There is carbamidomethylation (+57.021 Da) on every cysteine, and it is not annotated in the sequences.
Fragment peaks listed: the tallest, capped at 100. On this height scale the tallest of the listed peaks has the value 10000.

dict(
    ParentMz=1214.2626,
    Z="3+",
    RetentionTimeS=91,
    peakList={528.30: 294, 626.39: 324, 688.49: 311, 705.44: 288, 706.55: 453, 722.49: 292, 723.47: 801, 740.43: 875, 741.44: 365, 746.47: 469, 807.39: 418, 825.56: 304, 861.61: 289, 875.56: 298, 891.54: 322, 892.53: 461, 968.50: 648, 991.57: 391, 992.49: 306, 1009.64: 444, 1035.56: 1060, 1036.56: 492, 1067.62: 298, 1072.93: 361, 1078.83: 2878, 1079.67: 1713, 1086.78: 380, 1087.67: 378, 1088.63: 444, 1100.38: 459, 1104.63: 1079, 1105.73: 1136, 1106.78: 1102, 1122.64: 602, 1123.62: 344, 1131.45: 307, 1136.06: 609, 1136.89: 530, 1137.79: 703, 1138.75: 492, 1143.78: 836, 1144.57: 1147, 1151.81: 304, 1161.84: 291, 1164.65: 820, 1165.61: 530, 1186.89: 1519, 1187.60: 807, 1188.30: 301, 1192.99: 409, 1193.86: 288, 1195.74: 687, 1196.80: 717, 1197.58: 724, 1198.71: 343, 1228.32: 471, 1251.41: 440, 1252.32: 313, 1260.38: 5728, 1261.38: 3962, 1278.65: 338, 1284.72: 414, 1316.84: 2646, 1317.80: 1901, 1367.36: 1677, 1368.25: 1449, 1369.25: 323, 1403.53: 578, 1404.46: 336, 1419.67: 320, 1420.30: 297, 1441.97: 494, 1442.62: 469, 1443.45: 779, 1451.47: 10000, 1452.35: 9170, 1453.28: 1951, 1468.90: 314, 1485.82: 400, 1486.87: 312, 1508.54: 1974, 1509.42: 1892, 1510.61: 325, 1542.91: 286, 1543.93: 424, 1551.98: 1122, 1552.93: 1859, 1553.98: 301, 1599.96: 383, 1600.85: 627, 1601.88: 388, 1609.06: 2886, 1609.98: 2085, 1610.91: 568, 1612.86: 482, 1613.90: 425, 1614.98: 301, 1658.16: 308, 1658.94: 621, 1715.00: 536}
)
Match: VILVNSNPATIM[Oxidation]TDPEMADATYIEPIHWEVVR, 95%
Modified residues: oxidation on M12; Elemental formula: C162H254N40O51S2; Calculated monoisotopic mass: 3639.7953 Da; Intensity explained: 44%; Backbone bonds with an ion: 16 of 31; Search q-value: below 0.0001; Precursor neutral mass: 3639.766 Da; Residues whose order the peaks leave open: V1-I2, L3-V4, P8-A9, P15-D19, A20-I23, P25-I26, W28-R32
Ions assigned: 626.39 -> b6; 688.49 -> y5; 723.47 -> b7-NH3; 740.43 -> b7; 741.44 -> b7 isotope; 825.56 -> y6; 991.57 -> b10-H2O; 1009.64 -> b10; 1035.56 -> y8; 1036.56 -> y8 isotope; 1078.83 -> y18(2+); 1104.63 -> b11-H2O; 1122.64 -> b11; 1123.62 -> b11 isotope; 1136.06 -> y19(2+); 1143.78 -> y30(3+); 1164.65 -> y9; 1165.61 -> y9 isotope; 1186.89 -> y20(2+); 1260.38 -> y21(2+); 1316.84 -> y22(2+); 1367.36 -> y23(2+); 1451.47 -> y25(2+); 1485.82 -> b14; 1486.87 -> b14 isotope; 1508.54 -> y26(2+); 1551.98 -> y27(2+); 1609.06 -> y28(2+); 1612.86 -> y13; 1613.90 -> y13 isotope; 1715.00 -> y30(2+)

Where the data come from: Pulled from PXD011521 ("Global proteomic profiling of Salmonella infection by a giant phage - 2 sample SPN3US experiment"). The protease here was trypsin. MS/MS acquired on LTQ Orbitrap Velos. Expect fragment mass errors of up to 0.5 m/z.